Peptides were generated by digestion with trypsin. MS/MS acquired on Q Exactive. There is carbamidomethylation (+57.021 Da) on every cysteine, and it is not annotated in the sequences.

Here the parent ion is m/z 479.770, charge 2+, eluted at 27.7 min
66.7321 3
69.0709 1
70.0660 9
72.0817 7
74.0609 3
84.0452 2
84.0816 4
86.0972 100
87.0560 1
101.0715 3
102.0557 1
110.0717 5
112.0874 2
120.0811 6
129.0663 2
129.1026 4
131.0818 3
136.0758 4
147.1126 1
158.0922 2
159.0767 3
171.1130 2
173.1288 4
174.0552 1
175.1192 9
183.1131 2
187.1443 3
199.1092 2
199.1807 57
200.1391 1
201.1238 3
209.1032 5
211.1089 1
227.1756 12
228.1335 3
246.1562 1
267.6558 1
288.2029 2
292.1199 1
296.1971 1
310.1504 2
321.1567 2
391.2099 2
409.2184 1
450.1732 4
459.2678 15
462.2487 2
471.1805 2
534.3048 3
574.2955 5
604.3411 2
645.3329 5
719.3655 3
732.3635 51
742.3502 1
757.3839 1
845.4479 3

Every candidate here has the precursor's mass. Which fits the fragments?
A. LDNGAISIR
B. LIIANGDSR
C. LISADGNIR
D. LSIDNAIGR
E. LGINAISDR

C, peptide LISADGNIR. Looking at matched b and y ions, we get 3 for A, 4 for B, 8 for C, 4 for D and 3 for E.

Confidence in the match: firm
Annotation:
- immonium L/I, 86.0972
- immonium N, 87.0560
- immonium R-NH3, 112.0874
- internal-SA-CO, 131.0818
- y1-NH3+, 158.0922
- internal-SA, 159.0767
- internal-IS-CO, 173.1288
- y1+, 175.1192
- internal-IS-H2O, 183.1131
- a2+, 199.1807
- internal-NI-CO, 200.1391
- internal-IS, 201.1238
- b2+, 227.1756
- internal-NI, 228.1335
- y2+, 288.2029
- b3-H2O+, 296.1971
- y4+, 459.2678
- y5+, 574.2955
- y6+, 645.3329
- y7+, 732.3635
- y8+, 845.4479